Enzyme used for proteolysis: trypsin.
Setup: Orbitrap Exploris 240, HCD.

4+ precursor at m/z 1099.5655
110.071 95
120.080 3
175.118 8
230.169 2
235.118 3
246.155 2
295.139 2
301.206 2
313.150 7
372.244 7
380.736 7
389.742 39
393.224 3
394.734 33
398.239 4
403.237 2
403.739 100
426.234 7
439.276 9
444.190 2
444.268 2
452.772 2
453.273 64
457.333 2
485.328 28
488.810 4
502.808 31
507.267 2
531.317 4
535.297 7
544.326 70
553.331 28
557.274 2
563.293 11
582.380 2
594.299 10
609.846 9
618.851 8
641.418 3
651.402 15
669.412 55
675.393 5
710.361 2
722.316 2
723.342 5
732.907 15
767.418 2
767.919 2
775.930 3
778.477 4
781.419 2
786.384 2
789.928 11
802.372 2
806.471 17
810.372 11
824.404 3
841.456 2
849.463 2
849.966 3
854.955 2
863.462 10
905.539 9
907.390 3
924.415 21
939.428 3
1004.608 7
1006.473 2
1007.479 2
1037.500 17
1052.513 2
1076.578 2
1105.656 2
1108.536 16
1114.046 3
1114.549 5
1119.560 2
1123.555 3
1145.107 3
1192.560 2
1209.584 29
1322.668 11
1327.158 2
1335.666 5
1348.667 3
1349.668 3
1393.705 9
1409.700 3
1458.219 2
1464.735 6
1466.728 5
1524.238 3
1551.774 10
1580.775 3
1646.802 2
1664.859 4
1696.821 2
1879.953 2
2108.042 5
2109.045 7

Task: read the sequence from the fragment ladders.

Given a precursor m/z of 1099.5655 and a charge of 4+, the neutral mass equals 4394.233 Da.

y-ion ladder, read starting at the C-terminus, from H2O plus a proton (19.018):
y1 175.118: +156.100 = R
y2 246.155: +71.037 = A
y3 393.224: +147.069 = F
y4 507.267: +114.043 = N
y5 594.299: +87.032 = S
y6 723.342: +129.043 = E
y7 810.372: +87.030 = S
y8 924.415: +114.043 = N
y9 1037.500: +113.085 = L/I
y10 1108.536: +71.036 = A
y11 1209.584: +101.048 = T
y12 1322.668: +113.084 = L/I
y13 1393.705: +71.037 = A
y14 1464.735: +71.030 = A
y15 1551.774: +87.039 = S
y16 1664.859: +113.085 = L/I
y18 1879.953: +215.094 = a gap that may be N + T, or Q + S (this step gives no order)
y20 2108.042: +228.089 = a gap that may be M + P, or N + N (this step gives no order)
How far from the last y ion to MH+? 2287.20 = an open gap

b ladder as read from the N-terminus, with a proton (1.007) as the base:
b1 301.206: +300.199 = A with the terminal +229.16
b2 372.244: +71.038 = A
b3 485.328: +113.084 = L/I
b4 582.380: +97.052 = P
b5 669.412: +87.032 = S
b6 806.471: +137.059 = H
b7 905.539: +99.068 = V
b8 1004.608: +99.069 = V
b9 1105.656: +101.048 = T

From b 1105.656, y 2108.042 and the neutral mass: 1182.55 = an open gap

Combined: [+229.1629]-AALPSHVVT<gap 1182.55><gap 228.089><gap 215.094>LSAALTALNSESNFAR. These steps give only the mass of each gap. L = Leu or Ile.

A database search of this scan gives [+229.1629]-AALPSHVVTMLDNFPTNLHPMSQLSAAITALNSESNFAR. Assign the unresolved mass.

Gap 1182.55 -> MLDNFPTNLH (1182.549)
Gap 228.089 -> PM (228.093)
Gap 215.094 -> SQ (215.091)
Whole peptide: calculated 4394.235 Da, measured 4394.233.

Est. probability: 99%
Ions assigned:
110.071,H immonium
120.080,F immonium
175.118,y1+
230.169,tag ion
235.118,internal HP
246.155,y2+
295.139,internal PTN-H2O
301.206,b1+
313.150,internal PTN
372.244,b2+
393.224,y3+
394.734,b6-H2O++
403.739,b6++
426.234,internal PTNL
444.190,internal PMSQ
444.268,b7-H2O++
453.273,b7++
457.333,a3+
485.328,b3+
502.808,b8++
507.267,y4+
544.326,b9-H2O++
553.331,b9++
557.274,internal PMSQL
563.293,internal PTNLH
582.380,b4+
594.299,y5+
609.846,b10-H2O++
618.851,b10++
641.418,a5+
651.402,b5-H2O+
669.412,b5+
675.393,b11++
723.342,y6+
732.907,b12++
778.477,a6+
781.419,b13-NH3++
789.928,b13++
806.471,b6+
810.372,y7+
854.955,b14-NH3++
863.462,b14++
905.539,b7+
907.390,y8-NH3+
924.415,y8+
1004.608,b8+
1037.500,y9+
1105.656,b9+
1108.536,y10+
1114.046,y21-H2O++
1114.549,y21-NH3++
1192.560,y11-NH3+
1209.584,y11+
1322.668,y12+
1327.158,y25-NH3++
1335.666,y25++
1393.705,y13+
1464.735,y14+
1551.774,y15+
1664.859,y16+
1879.953,y18+
2108.042,y20+
2109.045,y20+ iso1